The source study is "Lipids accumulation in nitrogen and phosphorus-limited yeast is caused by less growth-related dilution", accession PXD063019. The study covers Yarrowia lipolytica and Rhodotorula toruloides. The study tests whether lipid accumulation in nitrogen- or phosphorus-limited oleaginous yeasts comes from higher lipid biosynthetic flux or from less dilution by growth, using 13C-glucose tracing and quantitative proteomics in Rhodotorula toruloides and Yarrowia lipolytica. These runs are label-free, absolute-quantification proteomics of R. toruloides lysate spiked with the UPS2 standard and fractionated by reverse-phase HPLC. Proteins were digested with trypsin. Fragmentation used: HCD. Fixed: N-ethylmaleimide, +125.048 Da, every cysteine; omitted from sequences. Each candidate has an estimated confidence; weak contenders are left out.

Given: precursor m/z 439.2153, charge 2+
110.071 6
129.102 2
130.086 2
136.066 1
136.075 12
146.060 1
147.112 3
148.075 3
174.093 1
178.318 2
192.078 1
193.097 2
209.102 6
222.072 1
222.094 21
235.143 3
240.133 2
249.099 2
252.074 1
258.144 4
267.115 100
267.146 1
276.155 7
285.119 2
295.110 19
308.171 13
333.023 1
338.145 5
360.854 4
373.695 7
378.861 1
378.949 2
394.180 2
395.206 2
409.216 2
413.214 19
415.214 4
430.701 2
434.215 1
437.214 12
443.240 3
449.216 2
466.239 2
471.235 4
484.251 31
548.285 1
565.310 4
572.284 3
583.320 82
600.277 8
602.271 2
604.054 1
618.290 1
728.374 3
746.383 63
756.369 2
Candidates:
1. MYVAHEK, confident
Modified residues: none
Share of listed intensity explained: 84%
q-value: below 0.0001
Peptide ends: one end was not made by the enzyme
Annotation:
ion	m/z
immonium H	110.071
y1-H2O	129.102
y1-NH3	130.086
immonium Y	136.075
y1	147.112
int. AH	209.102
y2-H2O	258.144
a2	267.115
y2	276.155
b2	295.110
int. VAH	308.171
int. AHE	338.145
y6²⁺	373.695
b3	394.180
y3-H2O	395.206
y3	413.214
prec-NH3²⁺	430.701
int. VAHE	437.214
y4-H2O	466.239
int. YVAH	471.235
y4	484.251
y5-H2O	565.310
y5	583.320
b5	602.271
y6-H2O	728.374
y6	746.383